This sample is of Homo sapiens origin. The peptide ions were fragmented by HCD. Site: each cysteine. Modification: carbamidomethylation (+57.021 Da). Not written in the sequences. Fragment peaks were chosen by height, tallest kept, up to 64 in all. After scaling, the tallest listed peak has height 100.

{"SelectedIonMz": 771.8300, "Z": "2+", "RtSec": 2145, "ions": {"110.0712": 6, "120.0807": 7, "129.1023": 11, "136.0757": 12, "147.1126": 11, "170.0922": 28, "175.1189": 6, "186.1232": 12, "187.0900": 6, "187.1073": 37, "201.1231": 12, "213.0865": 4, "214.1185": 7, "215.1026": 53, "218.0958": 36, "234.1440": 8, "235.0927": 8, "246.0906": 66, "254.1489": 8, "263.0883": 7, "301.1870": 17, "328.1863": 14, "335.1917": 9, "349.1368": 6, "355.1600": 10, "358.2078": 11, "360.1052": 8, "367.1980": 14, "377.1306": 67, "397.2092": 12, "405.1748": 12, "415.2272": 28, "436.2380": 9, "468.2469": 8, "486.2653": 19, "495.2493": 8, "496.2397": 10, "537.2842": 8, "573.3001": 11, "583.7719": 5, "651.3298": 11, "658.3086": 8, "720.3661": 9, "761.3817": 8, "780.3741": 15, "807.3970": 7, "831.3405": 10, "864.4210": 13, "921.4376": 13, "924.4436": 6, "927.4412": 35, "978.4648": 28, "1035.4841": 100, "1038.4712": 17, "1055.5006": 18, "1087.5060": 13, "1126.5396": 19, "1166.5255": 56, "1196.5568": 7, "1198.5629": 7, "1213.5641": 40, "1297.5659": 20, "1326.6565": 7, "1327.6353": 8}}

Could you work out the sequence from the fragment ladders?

A precursor at m/z 771.8300 with charge 2+ means a neutral mass of 1541.645 Da.

y-ion series, C-terminus onward, starting at 19.018 (water plus a proton):
y1 147.1126: +128.0948 = K
y3 301.1870: +154.0744 = a gap consistent with G + P
y4 358.2078: +57.0208 = G
y5 415.2272: +57.0194 = G
y6 486.2653: +71.0381 = A
y7 573.3001: +87.0348 = S
y8 720.3661: +147.0660 = F
y9 807.3970: +87.0309 = S
y10 864.4210: +57.0240 = G
y11 921.4376: +57.0166 = G
y12 978.4648: +57.0272 = G
y13 1035.4841: +57.0193 = G
y14 1166.5255: +131.0414 = M
y15 1297.5659: +131.0404 = M
From the final y ion to the whole peptide (MH+): 245.09 = a gap consistent with M + N

From the N-terminus, the b series, with one proton (1.007) as its origin:
b2 246.0906: +245.0833 = a gap consistent with M + N
b3 377.1306: +131.0400 = M

Combined: [245.0833]MMGGGGSFSAGG[154.0744]K. These steps give only the mass of each gap.

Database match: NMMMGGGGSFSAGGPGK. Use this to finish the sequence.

245.0833 = NM (calculated 245.083)
154.0744 = PG (calculated 154.074)
The whole peptide comes to 1541.643 Da, against 1541.645 measured.

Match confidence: high, 99%
Ion assignments: 120.08 -> imm F, 129.10 -> y1-H2O, 147.11 -> y1, 186.12 -> y2-H2O, 187.11 -> y2-NH3, 218.10 -> a2, 235.09 -> internal-MM-CO, 246.09 -> b2, 263.09 -> internal-MM, 301.19 -> y3, 349.14 -> a3, 358.21 -> y4, 360.11 -> b3-NH3, 377.13 -> b3, 415.23 -> y5, 486.27 -> y6, 573.30 -> y7, 583.77 -> y14(2+), 720.37 -> y8, 807.40 -> y9, 864.42 -> y10, 921.44 -> y11, 978.46 -> y12, 1035.48 -> y13, 1166.53 -> y14, 1297.57 -> y15